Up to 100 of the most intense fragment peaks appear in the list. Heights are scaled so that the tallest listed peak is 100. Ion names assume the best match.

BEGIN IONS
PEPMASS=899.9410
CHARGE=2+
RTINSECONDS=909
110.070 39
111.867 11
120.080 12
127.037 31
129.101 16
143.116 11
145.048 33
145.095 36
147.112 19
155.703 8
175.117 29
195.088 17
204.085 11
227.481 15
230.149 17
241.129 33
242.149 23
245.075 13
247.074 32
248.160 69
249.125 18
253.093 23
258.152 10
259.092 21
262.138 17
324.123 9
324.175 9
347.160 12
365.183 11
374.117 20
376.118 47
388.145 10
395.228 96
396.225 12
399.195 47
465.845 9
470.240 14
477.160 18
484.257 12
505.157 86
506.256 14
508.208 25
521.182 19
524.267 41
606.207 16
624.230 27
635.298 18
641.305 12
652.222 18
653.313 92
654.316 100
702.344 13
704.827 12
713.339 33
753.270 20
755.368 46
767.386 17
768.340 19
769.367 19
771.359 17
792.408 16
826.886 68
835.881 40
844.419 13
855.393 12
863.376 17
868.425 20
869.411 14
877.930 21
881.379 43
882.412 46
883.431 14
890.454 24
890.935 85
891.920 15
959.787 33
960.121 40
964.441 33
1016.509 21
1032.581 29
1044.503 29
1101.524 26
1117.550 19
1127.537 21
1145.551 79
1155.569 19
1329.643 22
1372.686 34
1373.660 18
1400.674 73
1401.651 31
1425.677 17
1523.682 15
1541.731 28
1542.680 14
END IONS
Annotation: 147.112 = y1+; 262.138 = y2+; 399.195 = y3+; 470.240 = y4+; 654.316 = y6+; 755.368 = y7+; 1541.731 = y14+; 771.359 = y14++; 258.152 = b2+; 484.257 = b4+; 1044.503 = b9+; 1145.551 = b10+; 1329.643 = b12+; 1400.674 = b13+; 769.367 = b14++; 826.886 = b15++; 129.101 = y1-H2O+; 1523.682 = y14-H2O+; 241.129 = b2-NH3+; 1127.537 = b10-H2O+; 1016.509 = a9+; 1372.686 = a13+; 890.935 = precursor-H2O++; 508.208 = internal-PSAHD; 110.070 = imm. H
Shortlist:
  TRPESIC[+57.0215]SITPSAHDK 0.99
Modified residues: carbamidomethylation on C7
Monoisotopic mass: 1797.8679 Da
Error: -0.3 ppm
Explained intensity: 34%
Organism: Bos taurus
Observed mass: 1797.867 Da
Stretches of unproven order: T1-R2, P3-E4, S5-I9, P11-S12

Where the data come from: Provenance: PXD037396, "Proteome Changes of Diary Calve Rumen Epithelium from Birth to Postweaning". Sample: Bos taurus. The sample: strain: Holstein; material: rumen epithelium. Proteolysis was carried out with trypsin. Fragment spectra were generated by HCD and measured on Q Exactive HF.